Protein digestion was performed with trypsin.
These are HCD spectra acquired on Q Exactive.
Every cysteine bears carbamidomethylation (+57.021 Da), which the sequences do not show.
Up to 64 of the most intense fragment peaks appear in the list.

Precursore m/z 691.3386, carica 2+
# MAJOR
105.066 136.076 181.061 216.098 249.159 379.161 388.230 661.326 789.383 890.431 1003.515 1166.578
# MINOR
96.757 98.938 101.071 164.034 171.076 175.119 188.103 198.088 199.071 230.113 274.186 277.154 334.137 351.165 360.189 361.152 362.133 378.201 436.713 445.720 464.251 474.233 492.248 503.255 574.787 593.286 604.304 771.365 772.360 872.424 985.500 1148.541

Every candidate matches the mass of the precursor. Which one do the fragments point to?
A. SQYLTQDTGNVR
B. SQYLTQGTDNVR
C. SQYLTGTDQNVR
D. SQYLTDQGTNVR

Option B: SQYLTQGTDNVR.

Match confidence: 99%
What each peak is: 216.098: b2+, 890.431: y8+, 379.161: b3+, 661.326: y6+, 1003.515: y9+, 1166.578: y10+, 136.076: immonium Y, 789.383: y7+, 388.230: y3+, 249.159: internal-YL-CO, 277.154: internal-YL, 199.071: b2-NH3+, 175.119: y1+, 772.360: y7-NH3+, 604.304: y5+, 378.201: internal-YLT, 503.255: y4+, 362.133: b3-NH3+, 230.113: internal-TQ, 985.500: y9-H2O+, 574.787: y10-H2O++, 464.251: a4+, 188.103: a2+, 361.152: b3-H2O+, 274.186: y2+, 492.248: b4+, 474.233: b4-H2O+, 101.071: immonium Q, 198.088: b2-H2O+, 872.424: y8-H2O+, 360.189: internal-YLT-H2O, 445.720: y8++, 593.286: b5+, 436.713: y8-H2O++, 351.165: a3+